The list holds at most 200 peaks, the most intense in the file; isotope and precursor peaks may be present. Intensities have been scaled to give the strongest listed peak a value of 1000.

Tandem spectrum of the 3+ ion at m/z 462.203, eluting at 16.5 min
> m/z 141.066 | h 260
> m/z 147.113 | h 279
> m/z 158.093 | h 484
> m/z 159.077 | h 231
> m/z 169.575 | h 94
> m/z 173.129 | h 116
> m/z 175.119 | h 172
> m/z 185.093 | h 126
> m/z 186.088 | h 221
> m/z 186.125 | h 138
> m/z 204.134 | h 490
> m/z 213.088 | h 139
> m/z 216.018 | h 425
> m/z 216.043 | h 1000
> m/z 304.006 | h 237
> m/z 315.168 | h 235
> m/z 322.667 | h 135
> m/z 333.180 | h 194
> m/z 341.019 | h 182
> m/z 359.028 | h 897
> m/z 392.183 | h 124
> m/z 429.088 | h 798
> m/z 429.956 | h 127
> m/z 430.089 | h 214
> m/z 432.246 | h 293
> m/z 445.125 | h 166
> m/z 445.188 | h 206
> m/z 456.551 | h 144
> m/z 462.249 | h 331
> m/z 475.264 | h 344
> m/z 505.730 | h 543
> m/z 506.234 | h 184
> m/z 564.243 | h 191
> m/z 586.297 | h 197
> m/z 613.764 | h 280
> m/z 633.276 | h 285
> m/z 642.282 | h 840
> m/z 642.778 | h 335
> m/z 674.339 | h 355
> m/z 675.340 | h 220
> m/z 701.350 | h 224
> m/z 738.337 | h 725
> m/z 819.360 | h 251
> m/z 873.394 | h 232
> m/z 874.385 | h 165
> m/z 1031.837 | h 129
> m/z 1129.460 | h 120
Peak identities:
141.07	b(2)-H2O
147.11	y(1)
159.08	b(2)
186.13	y(2)-H2O
204.13	y(2)
315.17	y(3)-H2O
322.67	y(6)++
333.18	y(3)
432.25	y(4)
505.73	y(10)++
506.23	y(10)++ iso1
613.76	y(12)++
633.28	y(13)-H2O++
642.28	y(13)++
642.78	y(13)++ iso1
701.35	y(7)
873.39	y(9)
Putative peptide: TGSEHGDGPDVEGK (firm)
Mods: none; Theoretical neutral mass: 1383.5903 Da; Share of listed intensity explained: 37%; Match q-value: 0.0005; Organism: Bos taurus

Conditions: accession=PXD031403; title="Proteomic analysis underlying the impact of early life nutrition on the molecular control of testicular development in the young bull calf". Taxon: Bos taurus. Sample details: material: testes parenchyma. Proteolysis: trypsin. The instrument was Q Exactive, and the fragmentation method was HCD.